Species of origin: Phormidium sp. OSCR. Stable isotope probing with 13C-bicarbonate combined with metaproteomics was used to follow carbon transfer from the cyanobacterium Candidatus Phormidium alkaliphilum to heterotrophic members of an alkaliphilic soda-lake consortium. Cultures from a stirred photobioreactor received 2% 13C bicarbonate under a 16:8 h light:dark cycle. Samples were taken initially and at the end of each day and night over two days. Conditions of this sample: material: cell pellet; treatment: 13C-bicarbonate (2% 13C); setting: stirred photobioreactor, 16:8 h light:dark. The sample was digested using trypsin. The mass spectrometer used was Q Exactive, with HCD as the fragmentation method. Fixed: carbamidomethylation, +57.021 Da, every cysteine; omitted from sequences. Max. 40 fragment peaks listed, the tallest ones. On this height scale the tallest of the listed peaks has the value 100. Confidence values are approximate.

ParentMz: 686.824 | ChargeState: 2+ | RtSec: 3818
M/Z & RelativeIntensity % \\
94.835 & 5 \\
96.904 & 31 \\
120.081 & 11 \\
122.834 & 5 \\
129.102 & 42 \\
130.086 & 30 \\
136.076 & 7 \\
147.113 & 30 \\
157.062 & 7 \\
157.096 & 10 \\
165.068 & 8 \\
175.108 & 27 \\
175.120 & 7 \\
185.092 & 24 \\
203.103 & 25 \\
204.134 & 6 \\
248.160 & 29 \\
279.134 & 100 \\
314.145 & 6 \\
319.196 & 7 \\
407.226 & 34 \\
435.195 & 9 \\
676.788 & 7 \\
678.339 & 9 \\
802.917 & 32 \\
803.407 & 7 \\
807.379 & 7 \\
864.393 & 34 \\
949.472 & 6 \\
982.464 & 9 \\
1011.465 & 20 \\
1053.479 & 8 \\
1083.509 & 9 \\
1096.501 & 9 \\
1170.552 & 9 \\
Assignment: TTSTSNQM[+15.9949]VKPY
Posterior probability: 90%
Other candidates: none close
Mods: oxidation on M8; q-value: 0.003
Peak annotations:
136.076 imm(Y)
175.108 a2
185.092 b2-H2O
203.103 b2
279.134 y2
407.226 y3
982.464 y8
1083.509 y9
1170.552 y10